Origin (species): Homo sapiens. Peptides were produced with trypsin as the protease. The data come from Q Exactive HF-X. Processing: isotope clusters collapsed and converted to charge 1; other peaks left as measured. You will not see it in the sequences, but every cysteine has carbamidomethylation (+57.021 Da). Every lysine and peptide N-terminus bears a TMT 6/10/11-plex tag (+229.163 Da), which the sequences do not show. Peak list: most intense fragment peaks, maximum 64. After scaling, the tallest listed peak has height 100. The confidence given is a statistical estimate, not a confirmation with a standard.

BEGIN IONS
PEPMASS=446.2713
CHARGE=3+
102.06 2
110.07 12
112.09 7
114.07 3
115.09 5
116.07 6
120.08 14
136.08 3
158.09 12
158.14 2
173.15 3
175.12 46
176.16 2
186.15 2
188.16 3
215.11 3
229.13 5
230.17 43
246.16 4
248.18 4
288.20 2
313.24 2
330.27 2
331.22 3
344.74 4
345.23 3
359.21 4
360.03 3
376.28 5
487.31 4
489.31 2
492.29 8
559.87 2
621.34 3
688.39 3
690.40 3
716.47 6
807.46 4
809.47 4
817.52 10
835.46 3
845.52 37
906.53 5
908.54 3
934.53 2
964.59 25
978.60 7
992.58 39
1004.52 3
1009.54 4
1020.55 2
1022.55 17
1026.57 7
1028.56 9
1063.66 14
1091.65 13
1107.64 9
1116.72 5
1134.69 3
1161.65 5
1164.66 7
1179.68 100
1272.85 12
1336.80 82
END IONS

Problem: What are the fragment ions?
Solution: 175.12 y1 +R; 246.16 y2 +A; 345.23 y3 +V; 492.29 y4 +F; 621.34 y5 +E; 978.60 y6 +K; 359.21 b1 +E; 716.47 b2 +K; 845.52 b3 +E; 992.58 b4 +F; 1091.65 b5 +V; 158.09 y1-NH3; 229.13 y2-NH3; 331.22 a1; 817.52 a3; 964.59 a4; 1063.66 a5; 1336.80 parent; 102.06 Imm-E; 112.09 Imm-R-NH3; 120.08 Imm-F; 230.17 whole tag

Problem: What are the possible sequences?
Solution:
- EKEFVAR, 99%